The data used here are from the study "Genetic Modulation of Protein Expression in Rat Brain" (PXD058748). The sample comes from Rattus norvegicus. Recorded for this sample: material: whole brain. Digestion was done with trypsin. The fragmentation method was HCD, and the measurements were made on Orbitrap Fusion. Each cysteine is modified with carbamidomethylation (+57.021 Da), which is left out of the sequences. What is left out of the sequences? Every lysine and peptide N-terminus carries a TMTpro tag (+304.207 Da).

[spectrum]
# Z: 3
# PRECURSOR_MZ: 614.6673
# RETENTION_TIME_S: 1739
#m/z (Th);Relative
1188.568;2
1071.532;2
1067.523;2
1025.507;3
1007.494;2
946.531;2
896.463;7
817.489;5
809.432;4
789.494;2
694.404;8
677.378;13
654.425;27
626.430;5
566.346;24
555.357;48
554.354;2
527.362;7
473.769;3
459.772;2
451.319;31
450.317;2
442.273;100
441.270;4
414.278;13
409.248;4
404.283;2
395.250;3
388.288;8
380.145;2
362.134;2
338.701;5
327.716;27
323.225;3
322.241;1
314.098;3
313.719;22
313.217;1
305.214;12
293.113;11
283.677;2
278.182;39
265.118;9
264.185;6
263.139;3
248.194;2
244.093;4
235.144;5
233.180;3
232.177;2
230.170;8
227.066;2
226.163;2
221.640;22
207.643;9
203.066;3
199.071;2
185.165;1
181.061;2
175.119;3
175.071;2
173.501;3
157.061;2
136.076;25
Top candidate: HLVYESDQDK
How sure: very strong
Chemical formula: C69[13C]14H130N16[15N]4O26
Mass error: -0.8 ppm
Explained intensity: 83%
Backbone bonds with an ion: 9 of 9
Species: Rattus norvegicus
Fragment matches: 136.076: Y immonium, 175.071: int. SD-CO, 203.066: int. SD, 221.640: b1++, 226.163: y1++, 235.144: int. VY-CO, 244.093: int. DQ, 263.139: int. VY, 265.118: int. YE-CO, 278.182: b2++, 283.677: y2++, 293.113: int. YE, 305.214: whole tag, 327.716: b3++, 338.701: y3-H2O++, 362.134: int. YES-H2O, 380.145: int. YES, 409.248: b4++, 414.278: a1, 442.273: b1, 451.319: y1, 473.769: b5++, 527.362: a2, 555.357: b2, 566.346: y2, 626.430: a3, 654.425: b3, 677.378: y3-NH3, 694.404: y3, 789.494: a4, 809.432: y4, 817.489: b4, 896.463: y5, 946.531: b5, 1007.494: y6-H2O, 1025.507: y6, 1188.568: y7